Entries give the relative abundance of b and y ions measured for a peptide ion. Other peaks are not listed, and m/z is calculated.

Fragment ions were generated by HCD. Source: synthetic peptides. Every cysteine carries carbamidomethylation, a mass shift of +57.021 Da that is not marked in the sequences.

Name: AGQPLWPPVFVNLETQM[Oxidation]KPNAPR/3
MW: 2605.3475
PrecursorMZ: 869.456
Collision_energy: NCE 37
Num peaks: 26
129.066 32 b2
175.119 16 y1
229.130 9 y4^2
257.124 29 b3
272.172 26 y2
343.209 12 y3
354.177 19 b4
467.261 25 b5
554.305 100 y5
653.341 23 b6
682.399 26 y6
707.859 5 y12^2
750.393 6 b7
829.435 12 y7
830.927 6 y14^2
880.462 8 y15^2
928.988 17 y16^2
946.515 100 b9
957.493 6 y8
977.514 72 y17^2
1058.541 17 y9
1187.584 19 y10
1300.668 11 y11
1414.711 19 y12
1513.779 8 y13
1660.848 7 y14

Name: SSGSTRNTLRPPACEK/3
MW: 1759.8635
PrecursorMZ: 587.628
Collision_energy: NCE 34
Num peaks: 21
147.113 38 y1
175.071 13 b2
232.093 2 b3
276.155 7 y2
351.168 3 y6^2
436.186 5 y3
530.778 32 b10^2
579.305 4 b11^2
593.306 4 y10^2
604.276 7 y5
663.350 40 b13^2
690.317 3 b7
701.329 33 y6
743.365 38 b14^2
765.396 5 y13^2
791.364 7 b8
793.907 100 y14^2
807.886 66 b15^2
837.423 18 y15^2
904.448 2 b9
1060.549 2 b10

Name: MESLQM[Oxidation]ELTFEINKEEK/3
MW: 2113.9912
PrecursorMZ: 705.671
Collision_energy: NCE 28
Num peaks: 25
147.113 24 y1
261.090 82 b2
276.155 19 y2
348.122 25 b3
405.198 7 y3
445.235 7 y7^2
518.769 9 y8^2
533.293 12 y4
569.293 15 y9^2
647.336 21 y5
690.356 22 y11^2
736.300 7 b6
760.420 25 y6
763.874 25 y12^2
827.903 37 y13^2
865.343 7 b7
884.445 24 y14^2
889.463 29 y7
927.961 100 y15^2
992.483 40 y16^2
1036.531 26 y8
1137.579 34 y9
1250.663 10 y10
1379.705 16 y11
1526.741 10 y12

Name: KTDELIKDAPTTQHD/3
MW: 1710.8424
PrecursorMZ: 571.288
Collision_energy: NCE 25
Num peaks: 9
271.104 25 y2
349.659 50 y6^2
472.258 25 b8^2
507.777 50 b9^2
698.310 75 y6
700.388 50 b6
741.857 25 y13^2
792.381 100 y14^2
884.374 25 y8

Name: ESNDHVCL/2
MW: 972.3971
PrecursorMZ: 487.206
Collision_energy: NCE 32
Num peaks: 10
132.102 100 y1
217.082 9 b2
292.133 91 y2
391.201 9 y3
528.260 20 y4
583.211 31 b5
643.287 17 y5
682.279 29 b6
757.330 31 y6
844.362 23 y7

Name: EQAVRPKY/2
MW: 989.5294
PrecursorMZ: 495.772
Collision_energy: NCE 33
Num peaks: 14
182.081 26 y1
258.108 16 b2
310.176 6 y2
329.146 5 b3
331.703 5 y5^2
367.221 8 y6^2
405.235 11 b7^2
407.229 20 y3
431.251 4 y7^2
563.330 36 y4
662.398 32 y5
733.436 100 y6
809.463 11 b7
861.494 6 y7

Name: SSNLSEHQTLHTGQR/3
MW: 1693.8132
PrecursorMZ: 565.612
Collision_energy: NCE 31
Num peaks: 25
175.071 13 b2
175.119 6 y1
289.114 14 b3
299.656 11 y5^2
360.199 10 y3
402.198 5 b4
406.722 1 y7^2
461.247 25 y4
470.752 4 y8^2
489.230 1 b5
539.281 44 y9^2
598.306 29 y5
603.802 14 y10^2
617.794 2 b11^2
647.318 100 y11^2
668.318 2 b12^2
703.860 31 y12^2
711.390 9 y6
760.882 41 y13^2
804.398 9 y14^2
812.437 17 y7
940.496 16 y8
984.438 4 b9
1077.555 3 y9
1097.522 3 b10

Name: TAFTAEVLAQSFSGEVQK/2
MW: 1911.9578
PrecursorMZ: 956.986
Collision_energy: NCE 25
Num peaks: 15
275.171 20 y2
374.240 23 y3
621.288 20 b6
647.336 22 y6
720.356 26 b7
794.404 19 y7
833.440 22 b8
881.436 56 y8
904.477 41 b9
1009.495 51 y9
1080.532 62 y10
1193.616 100 y11
1292.684 25 y12
1421.727 26 y13
1492.764 18 y14

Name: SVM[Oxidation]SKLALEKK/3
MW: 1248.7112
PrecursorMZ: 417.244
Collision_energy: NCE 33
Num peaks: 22
147.113 94 y1
187.108 59 b2
259.171 6 y4^2
275.139 3 b5^2
275.208 84 y2
294.689 5 y5^2
334.143 17 b3
351.231 5 y6^2
404.250 32 y3
415.279 12 y7^2
421.175 6 b4
458.795 26 y8^2
517.334 48 y4
532.313 100 y9^2
549.270 6 b5
581.847 8 y10^2
588.372 75 y5
662.354 7 b6
701.456 64 y6
733.391 5 b7
829.551 16 y7
916.583 14 y8

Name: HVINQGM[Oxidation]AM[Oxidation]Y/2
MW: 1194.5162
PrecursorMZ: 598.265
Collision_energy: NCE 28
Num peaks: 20
182.081 21 y1
237.135 28 b2
325.174 15 b6^2
329.117 41 y2
350.219 20 b3
398.692 100 b7^2
400.154 22 y3
434.211 65 b8^2
464.262 11 b4
507.728 22 b9^2
547.189 4 y4
592.320 20 b5
604.211 6 y5
649.342 24 b6
732.269 3 y6
796.377 64 b7
846.312 7 y7
867.414 83 b8
959.396 2 y8
1014.450 18 b9

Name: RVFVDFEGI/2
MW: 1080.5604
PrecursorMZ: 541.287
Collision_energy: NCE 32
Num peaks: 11
132.102 33 y1
189.123 57 y2
256.177 2 b2
318.166 2 y3
403.245 8 b3
447.229 2 b7^2
502.314 14 b4
617.341 100 b5
764.409 50 b6
893.452 84 b7
950.473 47 b8

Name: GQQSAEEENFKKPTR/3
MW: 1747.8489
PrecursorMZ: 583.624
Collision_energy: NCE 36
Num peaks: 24
175.119 15 y1
186.087 51 b2
276.167 9 y2
314.146 6 b3
315.208 3 y5^2
373.219 100 y3
388.742 4 y6^2
401.178 2 b4
445.764 12 y7^2
501.314 52 y4
510.285 15 y8^2
574.807 27 y9^2
629.409 29 y5
639.328 32 y10^2
674.846 30 y11^2
718.362 42 y12^2
776.478 17 y6
782.392 8 y13^2
890.521 19 y7
1019.563 16 y8
1148.606 12 y9
1277.648 6 y10
1348.686 5 y11
1435.718 1 y12